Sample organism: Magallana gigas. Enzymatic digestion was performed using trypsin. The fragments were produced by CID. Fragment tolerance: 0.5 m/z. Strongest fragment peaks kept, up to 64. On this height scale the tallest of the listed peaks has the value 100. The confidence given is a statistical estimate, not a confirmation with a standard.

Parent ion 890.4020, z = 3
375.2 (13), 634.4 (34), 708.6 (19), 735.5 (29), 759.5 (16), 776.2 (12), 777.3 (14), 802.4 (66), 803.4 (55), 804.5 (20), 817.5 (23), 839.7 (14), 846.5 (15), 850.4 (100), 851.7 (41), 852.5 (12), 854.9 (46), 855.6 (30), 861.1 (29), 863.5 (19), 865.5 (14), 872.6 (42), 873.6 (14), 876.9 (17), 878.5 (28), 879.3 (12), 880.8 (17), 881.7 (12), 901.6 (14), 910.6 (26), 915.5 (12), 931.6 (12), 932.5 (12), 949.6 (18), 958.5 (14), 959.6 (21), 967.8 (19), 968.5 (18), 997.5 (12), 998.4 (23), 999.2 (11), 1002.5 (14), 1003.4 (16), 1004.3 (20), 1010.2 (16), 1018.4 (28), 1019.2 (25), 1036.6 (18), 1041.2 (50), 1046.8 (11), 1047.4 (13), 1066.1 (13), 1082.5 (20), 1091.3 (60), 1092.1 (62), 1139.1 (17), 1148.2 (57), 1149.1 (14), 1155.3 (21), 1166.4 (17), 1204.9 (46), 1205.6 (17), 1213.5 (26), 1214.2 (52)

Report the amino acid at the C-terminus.
Arginine, R.

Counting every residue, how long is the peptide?
24 residues long.

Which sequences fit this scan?
1. NEMLTSLQTHFTDDSVDTGSEVSR (firm, 99%)

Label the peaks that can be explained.
b3 375.2; y6 634.4; y7 735.5; b14^2+ or y15-18^2+ 817.5; y8 850.4; b15^2+ 861.1; y16^2+ 876.9; b16^2+ 910.6; y9 949.6; b17^2+ 967.8; y18^2+ 997.5; y10 1036.6; y19^2+ 1041.2; y21^2+ 1148.2; b21^2+ 1155.3; b22^2+ 1204.9; y22^2+ 1213.5

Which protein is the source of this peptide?
Tetraspanin (A0A8W8KLV3), residues 131 to 154 (other genes whose proteins hold it: 6).

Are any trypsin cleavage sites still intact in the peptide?
Count: 0.

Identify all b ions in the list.
b3, b15, b16, b17, b21 and b22.

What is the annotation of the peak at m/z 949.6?
m/z 949.6 is y9: the last 9 residues (VDTGSEVSR), charge 1+.